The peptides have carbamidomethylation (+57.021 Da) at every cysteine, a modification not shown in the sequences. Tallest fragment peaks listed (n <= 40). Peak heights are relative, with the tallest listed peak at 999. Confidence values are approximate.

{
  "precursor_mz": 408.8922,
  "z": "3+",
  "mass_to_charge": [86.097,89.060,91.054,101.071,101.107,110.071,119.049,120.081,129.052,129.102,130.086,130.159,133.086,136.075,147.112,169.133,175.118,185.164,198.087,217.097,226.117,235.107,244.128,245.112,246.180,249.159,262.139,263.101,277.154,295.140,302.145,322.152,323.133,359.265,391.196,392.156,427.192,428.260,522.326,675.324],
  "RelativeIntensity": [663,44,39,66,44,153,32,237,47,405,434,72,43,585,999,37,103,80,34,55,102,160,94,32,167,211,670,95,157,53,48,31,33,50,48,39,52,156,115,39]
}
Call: NPQSYLYLVK
How sure: 99%
Molecular formula: C58H89N13O16
Theoretical neutral mass: 1223.6550 Da
Mass error: -0.2 ppm
Cleavages seen: 5 of 9
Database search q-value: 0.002
Precursor neutral mass: 1223.655 Da
Residues the ladder does not order: N1-S4, Y5-L6
Identified fragments:
y1: 147.112
imm(L/I): 86.097
imm(Y): 136.075
y1-NH3: 130.086
y1-H2O: 129.102
internal-YL-CO: 249.159
y2: 246.180
internal-YL: 277.154
y4: 522.326
internal-PQ: 226.117
imm(Q): 101.071
b4: 427.192
y3: 359.265
imm(K): 101.107
b3-NH3: 323.133
b3-H2O: 322.152

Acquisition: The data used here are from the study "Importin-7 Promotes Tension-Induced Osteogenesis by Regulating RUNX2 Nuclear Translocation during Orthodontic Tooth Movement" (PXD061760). Organism: Rattus norvegicus. BMSCs after 24 h cyclic tensile strain lysed in IP buffer; immunoprecipitation with anti-IPO7 or IgG on Protein A/G magnetic beads; LC-MS/MS on Q Exactive with HCD fragmentation. Conditions of this sample: material: bone marrow mesenchymal stem cells (lysate); pull-down: IgG control; extract: immunoprecipitate. Proteins were cut into peptides with trypsin. Instrument for these spectra: Q Exactive. These are deconvoluted peaks, so an ion of higher charge, the precursor included, can appear at its 1+ m/z.